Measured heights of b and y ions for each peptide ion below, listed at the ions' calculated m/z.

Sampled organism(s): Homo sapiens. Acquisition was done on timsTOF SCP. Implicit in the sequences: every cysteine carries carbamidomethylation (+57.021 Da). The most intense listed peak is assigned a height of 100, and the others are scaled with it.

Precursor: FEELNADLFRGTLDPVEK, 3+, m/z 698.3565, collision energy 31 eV
276.155 = 41 y2
277.118 = 66 b2
406.161 = 66 b3
472.277 = 100 y4
507.783 = 47 y9^2+
519.245 = 63 b4
581.317 = 41 y10^2+
618.306 = 44 b10^2+
695.372 = 32 y12^2+
730.891 = 61 y13^2+
787.912 = 49 y14^2+
811.396 = 49 b14^2+
819.352 = 20 b7
844.454 = 43 y15^2+
908.976 = 56 y16^2+
909.457 = 42 b16^2+
973.497 = 52 y17^2+
973.978 = 39 b17^2+

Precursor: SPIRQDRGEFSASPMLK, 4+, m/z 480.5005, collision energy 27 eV
391.237 = 76 y3
454.277 = 75 b4
488.290 = 68 y4
520.268 = 72 b9^2+
575.322 = 57 y5
582.336 = 67 b5
593.802 = 68 b10^2+
637.318 = 100 b11^2+
646.359 = 66 y6
672.836 = 88 b12^2+
697.363 = 54 b6
716.352 = 66 b13^2+
733.391 = 47 y7

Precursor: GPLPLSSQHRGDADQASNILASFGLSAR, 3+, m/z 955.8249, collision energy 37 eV
503.294 = 64 y5
623.320 = 100 b12^2+
716.352 = 79 b14^2+
737.394 = 31 y7
815.900 = 55 b16^2+
859.416 = 98 b17^2+
921.515 = 47 y9
972.980 = 78 b19^2+
1029.522 = 66 b20^2+
1034.599 = 53 y10
1182.091 = 73 b23^2+
1194.586 = 69 y23^2+
1299.655 = 69 y25^2+

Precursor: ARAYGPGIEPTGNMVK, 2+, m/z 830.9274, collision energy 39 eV
377.222 = 100 y3
462.246 = 80 b4
519.267 = 42 b5
746.387 = 46 y7
786.426 = 9 b8
915.468 = 92 b9

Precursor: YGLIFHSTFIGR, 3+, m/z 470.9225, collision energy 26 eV
221.092 = 25 b2
334.176 = 20 b3
345.224 = 37 y3
409.219 = 42 y7^2+
409.713 = 27 b7^2+
482.754 = 38 y8^2+
492.293 = 25 y4
539.296 = 34 y9^2+
593.341 = 19 y5
595.838 = 33 y10^2+
624.348 = 100 y11^2+
680.373 = 27 y6
731.388 = 26 b6
817.432 = 18 y7
818.420 = 29 b7
919.467 = 19 b8
964.500 = 19 y8
1077.584 = 8 y9

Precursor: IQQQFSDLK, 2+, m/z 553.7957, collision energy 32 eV
242.150 = 19 b2
260.197 = 44 y2
370.208 = 36 b3
375.224 = 33 y3
462.256 = 54 y4
498.267 = 17 b4
609.324 = 86 y5
645.336 = 14 b5
732.367 = 20 b6
737.383 = 40 y6
847.394 = 17 b7
865.441 = 100 y7
960.479 = 16 b8
993.500 = 26 y8

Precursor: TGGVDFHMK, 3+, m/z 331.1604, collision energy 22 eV
278.153 = 100 y2
388.692 = 94 y6^2+
415.212 = 94 y3
417.202 = 63 y7^2+
562.281 = 65 y4
677.308 = 82 y5
776.376 = 46 y6

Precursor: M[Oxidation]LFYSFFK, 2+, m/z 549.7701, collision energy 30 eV
261.127 = 36 b2
294.181 = 68 y2
408.195 = 49 b3
441.250 = 11 y3
528.282 = 69 y4
691.345 = 85 y5
838.413 = 100 y6
951.497 = 71 y7